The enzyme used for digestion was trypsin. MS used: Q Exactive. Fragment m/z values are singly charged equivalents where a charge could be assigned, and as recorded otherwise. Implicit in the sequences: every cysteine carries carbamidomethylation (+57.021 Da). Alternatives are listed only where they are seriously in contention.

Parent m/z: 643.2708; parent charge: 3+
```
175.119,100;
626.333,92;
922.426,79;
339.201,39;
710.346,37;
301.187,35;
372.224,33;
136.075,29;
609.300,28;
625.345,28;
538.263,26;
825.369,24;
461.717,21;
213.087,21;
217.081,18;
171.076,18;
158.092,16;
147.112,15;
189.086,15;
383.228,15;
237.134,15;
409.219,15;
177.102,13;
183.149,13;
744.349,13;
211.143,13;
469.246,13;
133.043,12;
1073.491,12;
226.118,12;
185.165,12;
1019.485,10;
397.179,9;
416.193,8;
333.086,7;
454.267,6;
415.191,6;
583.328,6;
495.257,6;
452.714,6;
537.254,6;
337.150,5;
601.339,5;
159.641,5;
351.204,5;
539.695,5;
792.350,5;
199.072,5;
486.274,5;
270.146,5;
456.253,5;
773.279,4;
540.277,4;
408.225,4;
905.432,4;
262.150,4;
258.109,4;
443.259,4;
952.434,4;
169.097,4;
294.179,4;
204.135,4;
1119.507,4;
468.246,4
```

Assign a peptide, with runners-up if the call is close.
1) TDDGCLENTPDTAEFSR (prob. 99%)

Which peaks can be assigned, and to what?
y1 = 175.119 | y2 = 262.150 | y3 = 409.219 | y4 = 538.263 | y5 = 609.300 | y6 = 710.346 | y7 = 825.369 | y8 = 922.426 | y8++ = 461.717 | b2 = 217.081 | y1-NH3 = 158.092 | y8-H2O++ = 452.714 | y10-H2O = 1119.507 | b2-H2O = 199.072 | b7-H2O = 773.279 | a2 = 189.086 | internal-PD = 213.087 | internal-DGC = 333.086 | imm(C(cam)) = 133.043

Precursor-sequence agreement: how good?
The calculated m/z comes out at 643.2707, for an error of +0.2 ppm.

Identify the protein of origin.
Isoform 2 of Neuroendocrine protein 7B2 (SCG5, P05408-2), residues 125 to 141.